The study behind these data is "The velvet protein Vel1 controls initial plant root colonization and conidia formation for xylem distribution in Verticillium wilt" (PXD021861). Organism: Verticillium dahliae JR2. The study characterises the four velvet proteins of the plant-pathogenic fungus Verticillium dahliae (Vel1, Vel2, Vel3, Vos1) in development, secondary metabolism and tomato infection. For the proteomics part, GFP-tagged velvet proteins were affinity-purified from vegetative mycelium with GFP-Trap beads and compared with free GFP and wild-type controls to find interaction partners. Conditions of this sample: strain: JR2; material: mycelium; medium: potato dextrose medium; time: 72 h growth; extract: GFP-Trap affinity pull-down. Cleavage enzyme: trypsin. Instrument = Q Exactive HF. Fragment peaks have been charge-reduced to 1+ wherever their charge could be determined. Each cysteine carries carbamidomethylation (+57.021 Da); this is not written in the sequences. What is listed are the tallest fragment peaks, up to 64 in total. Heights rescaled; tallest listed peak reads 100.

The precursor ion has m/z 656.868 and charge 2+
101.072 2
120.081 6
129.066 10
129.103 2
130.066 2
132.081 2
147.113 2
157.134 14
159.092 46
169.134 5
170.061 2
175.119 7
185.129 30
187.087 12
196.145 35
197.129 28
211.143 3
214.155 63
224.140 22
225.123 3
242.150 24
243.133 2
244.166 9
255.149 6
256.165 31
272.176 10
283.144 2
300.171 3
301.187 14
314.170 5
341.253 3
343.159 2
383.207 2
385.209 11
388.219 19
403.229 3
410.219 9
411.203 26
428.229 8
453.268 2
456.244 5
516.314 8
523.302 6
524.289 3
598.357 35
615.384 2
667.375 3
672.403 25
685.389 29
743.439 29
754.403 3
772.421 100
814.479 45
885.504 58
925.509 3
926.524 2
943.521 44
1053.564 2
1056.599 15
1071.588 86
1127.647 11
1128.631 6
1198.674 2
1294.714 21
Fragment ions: 147.113 -> y1, 244.166 -> y2, 301.187 -> y3, 388.219 -> y4, 598.357 -> y6, 685.389 -> y7, 772.421 -> y8, 885.504 -> y9, 1071.588 -> y10, 242.150 -> b2, 428.229 -> b3, 925.509 -> b8, 129.103 -> y1-H2O, 667.375 -> y7-H2O, 754.403 -> y8-H2O, 1053.564 -> y10-H2O, 224.140 -> b2-H2O, 225.123 -> b2-NH3, 410.219 -> b3-H2O, 411.203 -> b3-NH3, 523.302 -> b4-H2O, 524.289 -> b4-NH3, 101.072 -> a1, 214.155 -> a2, 211.143 -> int PL, 272.176 -> int IW-CO, 300.171 -> int IW, 385.209 -> int LSSP, 159.092 -> immonium W
Rank 1: QIWLSSPLSGPK
How sure: 0.99
Chemical formula: C61H97N15O17
Theoretical neutral mass: 1311.7187 Da
Intensity explained: 59%
Backbone bonds with an ion: 9 of 11
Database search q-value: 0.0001
Order not shown by the fragments: Q1-I2, P7-L8